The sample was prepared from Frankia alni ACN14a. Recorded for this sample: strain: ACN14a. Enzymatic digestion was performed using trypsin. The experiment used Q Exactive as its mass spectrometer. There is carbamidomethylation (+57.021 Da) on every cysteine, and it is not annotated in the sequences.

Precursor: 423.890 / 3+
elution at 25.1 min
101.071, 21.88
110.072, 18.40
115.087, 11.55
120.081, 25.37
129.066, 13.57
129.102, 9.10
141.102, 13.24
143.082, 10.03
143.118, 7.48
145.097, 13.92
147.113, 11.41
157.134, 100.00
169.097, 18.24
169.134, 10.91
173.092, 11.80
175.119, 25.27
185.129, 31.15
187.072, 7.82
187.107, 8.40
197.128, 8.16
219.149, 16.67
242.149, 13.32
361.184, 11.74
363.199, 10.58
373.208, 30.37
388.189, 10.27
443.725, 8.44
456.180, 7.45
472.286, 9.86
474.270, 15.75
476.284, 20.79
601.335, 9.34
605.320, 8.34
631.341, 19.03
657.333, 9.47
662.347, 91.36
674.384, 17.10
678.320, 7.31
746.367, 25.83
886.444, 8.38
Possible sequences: {"GALAATQFHPEK": "99%"}
Mods: none
Molecular formula: C57H88N16O17
Calculated monoisotopic mass: 1268.6513 Da
Share of listed intensity explained: 24%
Cleavages seen: 6 of 11
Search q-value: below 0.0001
Protein match: Imidazole glycerol phosphate synthase subunit HisH (hisH, Q0RFU9)
Precursor neutral mass: 1268.648 Da
Order not shown by the fragments: G1-A2, T6-Q7, F8-H9, P10-E11
Peak labels: y3 373.208, F immonium 120.081, a2 101.071, H immonium 110.072, b2 129.066, b3 242.149, y1 147.113, y5 657.333, y1-H2O 129.102, y7²⁺ 443.725, y3²⁺ 187.107, y7 886.444